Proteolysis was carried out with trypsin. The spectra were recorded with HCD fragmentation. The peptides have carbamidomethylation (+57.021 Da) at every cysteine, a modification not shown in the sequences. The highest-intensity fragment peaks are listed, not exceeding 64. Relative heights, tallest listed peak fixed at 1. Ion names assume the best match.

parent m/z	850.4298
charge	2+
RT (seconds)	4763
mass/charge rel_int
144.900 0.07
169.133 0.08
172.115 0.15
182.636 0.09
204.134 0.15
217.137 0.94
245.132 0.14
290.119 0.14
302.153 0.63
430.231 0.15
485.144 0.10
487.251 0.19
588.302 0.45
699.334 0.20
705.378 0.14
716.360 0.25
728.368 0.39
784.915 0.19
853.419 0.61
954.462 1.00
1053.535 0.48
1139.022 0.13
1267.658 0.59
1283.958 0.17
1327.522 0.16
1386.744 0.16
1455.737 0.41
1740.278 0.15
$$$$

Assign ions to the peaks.
y2+: 204.13
y4+: 430.23
y5+: 487.25
y6+: 588.30
y7+: 716.36
y8+: 853.42
y9+: 954.46
y10+: 1053.54
y12+: 1267.66
y14+: 1455.74
y14++: 728.37
y15++: 784.92
b2+: 245.13
b3+: 302.15
y7-NH3+: 699.33
a2+: 217.14
int(GMT): 290.12

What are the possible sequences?
MIGMTLVTHQTGPEGK
Reliability: high
Other possibilities: nothing close

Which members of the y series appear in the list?
y2, y4, y5, y6, y7, y8, y9, y10, y12, y14 and y15.

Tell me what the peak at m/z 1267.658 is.
The peak at m/z 1267.658 is y12+: the last 12 residues (TLVTHQTGPEGK), charge 1+.

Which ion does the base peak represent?
Assignment for m/z 954.462: y9+, i.e. the last 9 residues (THQTGPEGK), charge 1+.

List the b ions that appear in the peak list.
b2 and b3.